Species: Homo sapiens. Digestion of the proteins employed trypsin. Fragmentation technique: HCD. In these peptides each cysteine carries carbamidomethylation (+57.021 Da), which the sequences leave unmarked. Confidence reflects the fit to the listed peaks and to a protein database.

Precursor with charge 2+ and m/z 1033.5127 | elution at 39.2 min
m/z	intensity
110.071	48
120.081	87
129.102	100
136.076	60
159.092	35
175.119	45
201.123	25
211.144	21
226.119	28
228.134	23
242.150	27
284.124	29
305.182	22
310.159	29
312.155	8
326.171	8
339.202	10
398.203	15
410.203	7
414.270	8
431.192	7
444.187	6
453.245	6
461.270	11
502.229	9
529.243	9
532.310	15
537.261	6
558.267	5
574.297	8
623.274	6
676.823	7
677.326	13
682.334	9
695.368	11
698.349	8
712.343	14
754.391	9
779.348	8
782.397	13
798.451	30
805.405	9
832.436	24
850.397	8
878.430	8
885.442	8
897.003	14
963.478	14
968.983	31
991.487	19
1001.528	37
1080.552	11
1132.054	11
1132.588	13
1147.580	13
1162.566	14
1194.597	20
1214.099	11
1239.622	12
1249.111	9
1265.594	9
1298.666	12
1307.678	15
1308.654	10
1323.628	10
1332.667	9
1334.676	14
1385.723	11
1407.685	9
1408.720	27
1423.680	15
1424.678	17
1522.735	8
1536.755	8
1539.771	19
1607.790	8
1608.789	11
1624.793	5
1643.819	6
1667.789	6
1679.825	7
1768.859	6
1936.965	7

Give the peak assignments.
305.182 y3 +SAK | 461.270 y5 +GV | 532.310 y6 +A | 695.368 y7 +Y | 832.436 y8 +H | 1080.552 y10 +TF | 1194.597 y11 +N | 1307.678 y12 +L | 1408.720 y13 +T | 1539.771 y14 +M | 1768.859 y16 +TQ | 1936.965 y18 +PA | 968.983 y18++ | 129.102 y1-H2O | 201.123 y2-NH3 | 1522.735 y14-NH3 | 677.326 b12-H2O++ | 228.134 internal AGV | 398.203 internal PATQ | 529.243 internal PATQM | 110.071 Imm-H | 120.081 Imm-F | 136.076 Imm-Y

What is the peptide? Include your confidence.
EPATQMTLNTFHYAGVSAK
Est. probability: 90%
Other contenders: none